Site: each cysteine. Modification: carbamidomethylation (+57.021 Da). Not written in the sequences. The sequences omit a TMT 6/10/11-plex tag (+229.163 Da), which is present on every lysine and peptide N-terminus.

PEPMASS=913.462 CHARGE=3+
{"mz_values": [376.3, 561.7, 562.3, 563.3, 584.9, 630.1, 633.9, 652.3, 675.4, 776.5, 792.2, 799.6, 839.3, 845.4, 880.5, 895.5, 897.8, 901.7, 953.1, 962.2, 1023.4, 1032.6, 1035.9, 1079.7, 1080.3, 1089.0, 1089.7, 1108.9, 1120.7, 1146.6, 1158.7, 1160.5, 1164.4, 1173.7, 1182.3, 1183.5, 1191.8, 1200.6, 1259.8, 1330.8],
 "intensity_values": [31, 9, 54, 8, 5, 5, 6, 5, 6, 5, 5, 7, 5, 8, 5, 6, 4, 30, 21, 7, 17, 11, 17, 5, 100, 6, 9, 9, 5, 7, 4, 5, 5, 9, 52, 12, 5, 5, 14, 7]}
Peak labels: y1+ 376.3, y2+ 562.3, y3+ 675.4, y4+ 776.5, y7+ 1164.4, b6+ 845.4, b9+ 1160.5, b10+ 1259.8, b11+ 1330.8, b17++ 1032.6, b18++ 1089.0, b19++ 1182.3, y7-H2O+ 1146.6, b17-H2O++ 1023.4, b18-H2O++ 1080.3, y2+ isotope 563.3
Shortlist:
#1 ACLASLGQ(+0.98)EVADEQMETLWK [0.85]
Modified residues: deamidation on Q8 | Molecular formula: C113[13C]8H194N26[15N]2O39S2 | Explained intensity: 63% | Cleavages seen: 9 of 19 | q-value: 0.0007 | Source protein: Alpha-actinin A (PAPYR_10900, A0ABQ8U4V7) | Species: Paratrimastix pyriformis | Precursor neutral mass: 2737.364 Da | Stretches of unproven order: A1-L6, G7-E9, D12-E13, Q14-E16

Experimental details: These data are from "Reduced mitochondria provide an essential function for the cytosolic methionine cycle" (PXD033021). Sampled organism(s): Paratrimastix pyriformis. Peptides were produced with trypsin as the protease. MS instrument: Orbitrap Fusion | fragmentation: CID. Expect fragment mass errors of up to 0.5 m/z.